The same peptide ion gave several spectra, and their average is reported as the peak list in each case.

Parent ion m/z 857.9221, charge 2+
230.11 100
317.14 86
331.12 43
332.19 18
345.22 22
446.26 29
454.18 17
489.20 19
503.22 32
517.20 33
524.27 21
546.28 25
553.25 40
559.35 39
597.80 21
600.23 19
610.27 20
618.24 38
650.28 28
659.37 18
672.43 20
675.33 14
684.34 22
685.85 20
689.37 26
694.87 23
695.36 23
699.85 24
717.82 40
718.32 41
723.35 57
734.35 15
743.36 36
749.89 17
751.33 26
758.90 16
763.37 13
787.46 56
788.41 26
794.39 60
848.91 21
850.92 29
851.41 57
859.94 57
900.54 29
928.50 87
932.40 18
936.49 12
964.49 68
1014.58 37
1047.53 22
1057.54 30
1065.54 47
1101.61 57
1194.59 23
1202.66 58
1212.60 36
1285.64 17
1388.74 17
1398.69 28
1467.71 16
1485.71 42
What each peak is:
mz,ion
230.11,y2
317.14,y3
964.49,b10
794.39,b8
723.35,b7
851.41,b9
1065.54,b11
1485.71,b14
553.25,b5
1212.60,b12
743.36,b14^2+
503.22,y4
1398.69,b13
650.28,y5
751.33,y6
699.85,b13^2+
1194.59,b12-H2O
695.36,a7
1047.53,b11-H2O
524.27,b11-H2O^2+
597.80,b12-H2O^2+
848.91,parent-H2O^2+
610.27,b6
454.18,b4
1467.71,b14-H2O
734.35,b14-H2O^2+
936.49,a10
Likeliest peptide: AMHNVGLAGLTFWSPN
Probability: 99%
Modifications: none
Molecular formula: C78H115N21O21S
Matched intensity: 48%
Bond coverage: 11 of 15
Order not shown by the fragments: A1-N4, P15-N16

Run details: Organism(s): Zea mays. Fragmentation type: CID.